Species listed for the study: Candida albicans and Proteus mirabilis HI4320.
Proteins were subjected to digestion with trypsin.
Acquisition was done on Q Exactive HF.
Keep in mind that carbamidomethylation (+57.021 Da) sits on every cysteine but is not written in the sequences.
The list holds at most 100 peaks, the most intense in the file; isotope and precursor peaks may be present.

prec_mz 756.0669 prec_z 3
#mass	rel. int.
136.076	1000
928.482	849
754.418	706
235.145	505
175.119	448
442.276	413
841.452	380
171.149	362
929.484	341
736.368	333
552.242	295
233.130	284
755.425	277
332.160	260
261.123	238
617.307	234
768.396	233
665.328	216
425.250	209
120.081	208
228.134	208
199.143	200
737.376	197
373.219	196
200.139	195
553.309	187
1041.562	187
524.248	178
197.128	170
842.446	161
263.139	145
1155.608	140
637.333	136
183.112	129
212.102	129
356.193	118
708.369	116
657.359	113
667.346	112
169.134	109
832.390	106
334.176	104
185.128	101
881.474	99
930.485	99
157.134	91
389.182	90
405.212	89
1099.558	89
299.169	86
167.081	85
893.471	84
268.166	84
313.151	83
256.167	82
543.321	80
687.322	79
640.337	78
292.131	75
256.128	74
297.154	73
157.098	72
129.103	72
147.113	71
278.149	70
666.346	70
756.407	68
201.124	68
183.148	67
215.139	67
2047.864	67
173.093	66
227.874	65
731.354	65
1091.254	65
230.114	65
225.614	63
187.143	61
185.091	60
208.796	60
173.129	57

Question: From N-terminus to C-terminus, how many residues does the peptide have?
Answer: Residue count: 21.

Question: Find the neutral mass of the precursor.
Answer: Neutral mass = 3 × (m/z − 1.00728) = 2265.179 Da.

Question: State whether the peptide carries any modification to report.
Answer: Nope.

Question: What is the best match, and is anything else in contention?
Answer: VYPYAGYIAINISSPNTPGLR (0.99)

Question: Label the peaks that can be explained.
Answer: y1 (175.119); y4 (442.276); y5 (543.321); y6 (657.359); y7 (754.418); y8 (841.452); y9 (928.482); y10 (1041.562); y11 (1155.608); b2 (263.139); y4-NH3 (425.250); y6-NH3 (640.337); a2 (235.145); int. SP-CO (157.098); int. IA-CO (157.134); int. SP-H2O (167.081); int. IS-CO (173.129); int. IS-H2O (183.112); int. SP (185.091); int. IA (185.128); int. IN-CO (200.139); int. IS (201.124); int. PN (212.102); int. IN (228.134); int. YP-CO (233.130); int. TPG (256.128); int. YP (261.123); int. PGL (268.166); int. YAG (292.131); int. AIN (299.169); int. PNT (313.151); int. PYA (332.160); int. GYI (334.176); int. PYAG (389.182); int. AGYI (405.212); int. PYAGY (552.242); int. PYAGYI (665.328); imm(Y) (136.076); y7 isotope (755.425); y9 isotope (929.484); y9 2nd isotope (930.485)

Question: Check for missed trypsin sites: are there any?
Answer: No site was missed.

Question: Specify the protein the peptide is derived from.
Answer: Dihydroorotate dehydrogenase (quinone) (pyrD, B4EVC3, Proteus mirabilis), residues 162 to 182.

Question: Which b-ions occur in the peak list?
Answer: b2.